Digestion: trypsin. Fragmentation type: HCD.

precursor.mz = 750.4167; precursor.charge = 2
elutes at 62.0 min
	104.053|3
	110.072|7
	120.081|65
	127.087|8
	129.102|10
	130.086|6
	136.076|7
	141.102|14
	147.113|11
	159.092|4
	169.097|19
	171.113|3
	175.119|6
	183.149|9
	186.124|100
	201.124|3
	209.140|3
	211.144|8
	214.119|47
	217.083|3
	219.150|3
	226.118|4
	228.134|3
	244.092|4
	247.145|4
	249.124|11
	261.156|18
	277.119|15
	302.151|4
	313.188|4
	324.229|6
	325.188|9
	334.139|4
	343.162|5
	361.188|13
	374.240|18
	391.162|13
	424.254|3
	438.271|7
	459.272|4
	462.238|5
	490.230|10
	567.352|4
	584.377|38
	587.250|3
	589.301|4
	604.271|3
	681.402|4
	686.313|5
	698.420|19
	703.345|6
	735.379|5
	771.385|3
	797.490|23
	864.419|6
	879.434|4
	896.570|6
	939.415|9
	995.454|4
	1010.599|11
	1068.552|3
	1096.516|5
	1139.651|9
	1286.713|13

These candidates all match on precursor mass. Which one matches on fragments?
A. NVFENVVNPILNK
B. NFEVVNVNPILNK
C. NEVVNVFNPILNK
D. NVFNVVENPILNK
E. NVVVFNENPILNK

A, namely NVFENVVNPILNK. Matched b and y ions per candidate: 14 for A, 11 for B, 7 for C, 9 for D and 8 for E.

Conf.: confident, 99%
Peak identities: a2 = 186.124 | Imm-F = 120.081 | b2 = 214.119 | y5 = 584.377 | y7 = 797.490 | y6 = 698.420 | y3 = 374.240 | y2 = 261.156 | int. FE = 277.119 | b3 = 361.188 | int. FEN = 391.162 | y11 = 1286.713 | y9 = 1010.599 | y1 = 147.113 | int. FE-28 = 249.124 | y1-18 = 129.102 | b4 = 490.230 | int. PI-28 = 183.149 | y10 = 1139.651 | int. NPI = 325.188 | int. PI = 211.144 | int. NPIL = 438.271 | b6 = 703.345 | y1-17 = 130.086 | int. PIL = 324.229 | b6-17 = 686.313 | a4 = 462.238 | int. ENV = 343.162 | y5-17 = 567.352 | int. VF = 247.145 | int. EN = 244.092 | int. NVV = 313.188 | b5 = 604.271 | int. VF-28 = 219.150 | int. LN = 228.134 | int. VNPI = 424.254 | b5-17 = 587.250